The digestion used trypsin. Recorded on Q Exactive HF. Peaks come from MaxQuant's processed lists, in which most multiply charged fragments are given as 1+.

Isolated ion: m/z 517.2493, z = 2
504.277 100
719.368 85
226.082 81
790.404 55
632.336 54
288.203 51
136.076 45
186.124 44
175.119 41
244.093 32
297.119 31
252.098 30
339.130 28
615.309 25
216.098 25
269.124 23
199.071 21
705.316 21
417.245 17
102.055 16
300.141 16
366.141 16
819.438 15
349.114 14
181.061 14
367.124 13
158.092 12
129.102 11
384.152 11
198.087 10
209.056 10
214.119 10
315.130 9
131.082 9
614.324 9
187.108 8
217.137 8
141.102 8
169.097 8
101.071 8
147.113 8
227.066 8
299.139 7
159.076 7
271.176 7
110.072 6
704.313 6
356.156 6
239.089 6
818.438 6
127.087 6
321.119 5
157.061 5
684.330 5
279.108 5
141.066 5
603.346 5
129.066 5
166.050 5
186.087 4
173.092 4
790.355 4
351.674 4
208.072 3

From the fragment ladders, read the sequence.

Since the precursor at m/z 517.2493 has charge 2+, its neutral mass is 1032.484 Da.

With water plus a proton (19.018) as the starting point, the y ladder from the C-terminus reads:
y1 175.119: +156.101 = R
y2 288.203: +113.084 = L/I
y3 417.245: +129.042 = E
y4 504.277: +87.032 = S
y5 632.336: +128.059 = Q
y6 719.368: +87.032 = S
y7 790.404: +71.036 = A
From: last y ion; to: whole peptide (MH+); difference: 243.09 = maybe D + Q, or E + N, or G + W; order not shown

In the b series, reading runs from the N-terminus and begins at a proton (1.007):
b2 244.093: +243.086 = maybe D + Q, or E + N, or G + W; order not shown
b3 315.130: +71.037 = A

So far the sequence reads {243.086}ASQSELR, with masses in place of the unread parts. I and L are not distinguished.

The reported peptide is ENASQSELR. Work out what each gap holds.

Gap 243.086 -> EN (243.086)
The peptide's calculated mass is 1032.484 Da.

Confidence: firm, 99%
Annotation: [(101.071, "immonium Q"), (102.055, "a1"), (131.082, "int AS-CO"), (141.066, "int AS-H2O"), (158.092, "y1-NH3"), (159.076, "int AS"), (175.119, "y1"), (186.087, "int NA"), (216.098, "a2"), (226.082, "b2-H2O"), (227.066, "b2-NH3"), (244.093, "b2"), (271.176, "y2-NH3"), (288.203, "y2"), (297.119, "b3-H2O"), (315.130, "b3"), (351.674, "y6-NH3^2"), (384.152, "b4-H2O"), (417.245, "y3"), (504.277, "y4"), (614.324, "y5-H2O"), (615.309, "y5-NH3"), (632.336, "y5"), (719.368, "y6"), (790.404, "y7")]